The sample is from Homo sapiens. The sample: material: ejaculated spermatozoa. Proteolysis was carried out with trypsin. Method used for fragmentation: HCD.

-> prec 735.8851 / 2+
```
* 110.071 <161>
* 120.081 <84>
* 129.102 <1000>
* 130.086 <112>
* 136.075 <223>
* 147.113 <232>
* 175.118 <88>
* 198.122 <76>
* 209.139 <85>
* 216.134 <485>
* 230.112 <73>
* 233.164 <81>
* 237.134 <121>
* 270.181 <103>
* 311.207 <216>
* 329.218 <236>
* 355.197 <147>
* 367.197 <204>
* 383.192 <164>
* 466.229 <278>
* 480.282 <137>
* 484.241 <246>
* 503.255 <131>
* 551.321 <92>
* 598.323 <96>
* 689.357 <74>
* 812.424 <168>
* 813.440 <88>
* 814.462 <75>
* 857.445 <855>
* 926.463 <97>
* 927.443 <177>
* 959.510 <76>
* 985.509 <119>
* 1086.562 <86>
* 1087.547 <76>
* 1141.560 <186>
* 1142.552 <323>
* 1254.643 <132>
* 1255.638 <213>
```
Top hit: SKLSQN[Deamidated]NFALGYK
Assignment confidence: medium, 70%
Alternatives: SKLSQ[Deamidated]NNFALGYK (very low, 25%)
The fragments leave the site open.
Protein match: Non-selective voltage-gated ion channel VDAC3 (VDAC3, Q9Y277)
Location: 162-174
Protein's organism: Homo sapiens
Marked peaks for the first candidate: y1 +K at 147.113, y3 +GY at 367.197, y4 +L at 480.282, y5 +A at 551.321, y7 +NF at 812.424, y8 +N[Deamidated] at 927.443, y10 +SQ at 1142.552, y11 +L at 1255.638, b2 +SK at 216.134, b3 +L at 329.218, y1-H2O at 129.102, y1-NH3 at 130.086, b2-H2O at 198.122, b3-H2O at 311.207, b10-H2O at 1086.562, b10-NH3 at 1087.547, imm. F at 120.081, imm. Y at 136.075